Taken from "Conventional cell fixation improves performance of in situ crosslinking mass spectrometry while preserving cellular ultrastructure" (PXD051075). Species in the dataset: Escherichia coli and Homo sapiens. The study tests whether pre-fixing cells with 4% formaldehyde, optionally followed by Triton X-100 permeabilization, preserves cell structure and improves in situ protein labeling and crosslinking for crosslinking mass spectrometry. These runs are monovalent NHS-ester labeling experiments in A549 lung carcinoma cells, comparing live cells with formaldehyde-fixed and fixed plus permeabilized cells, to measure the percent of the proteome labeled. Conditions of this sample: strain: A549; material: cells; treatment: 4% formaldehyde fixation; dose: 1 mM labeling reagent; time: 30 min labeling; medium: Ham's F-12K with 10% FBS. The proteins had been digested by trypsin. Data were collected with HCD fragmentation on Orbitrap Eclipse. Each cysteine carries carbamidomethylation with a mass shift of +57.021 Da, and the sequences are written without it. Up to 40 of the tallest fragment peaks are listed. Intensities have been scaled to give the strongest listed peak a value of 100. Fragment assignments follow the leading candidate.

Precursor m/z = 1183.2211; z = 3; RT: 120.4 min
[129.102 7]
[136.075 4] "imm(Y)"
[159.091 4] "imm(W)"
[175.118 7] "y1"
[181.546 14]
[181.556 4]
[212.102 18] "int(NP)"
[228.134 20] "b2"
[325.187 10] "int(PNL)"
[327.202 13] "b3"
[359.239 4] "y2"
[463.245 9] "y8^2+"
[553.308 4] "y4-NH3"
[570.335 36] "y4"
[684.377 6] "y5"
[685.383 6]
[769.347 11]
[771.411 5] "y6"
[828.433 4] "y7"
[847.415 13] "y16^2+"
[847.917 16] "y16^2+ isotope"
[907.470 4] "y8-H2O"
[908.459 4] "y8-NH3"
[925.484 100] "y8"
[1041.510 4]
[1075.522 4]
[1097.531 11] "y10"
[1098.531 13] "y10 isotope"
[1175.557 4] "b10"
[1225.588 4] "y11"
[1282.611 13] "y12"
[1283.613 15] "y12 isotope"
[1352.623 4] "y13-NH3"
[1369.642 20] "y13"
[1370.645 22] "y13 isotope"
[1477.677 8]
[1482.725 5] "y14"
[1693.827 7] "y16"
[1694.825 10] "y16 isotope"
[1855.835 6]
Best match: LNVFKNDQDTWDYTNPNLSGQGDPGSNPNK[Propionyl]R - fairly confident, 90%
Mods: propionylation on K30 | Molecular formula: C152H227N45O54 | Monoisotopic mass: 3546.6400 Da | Error: +0.4 ppm | Bond coverage: 16 of 30 | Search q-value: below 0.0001 | Source protein: Heterogeneous nuclear ribonucleoprotein L (HNRNPL, P14866) | Location: 273-303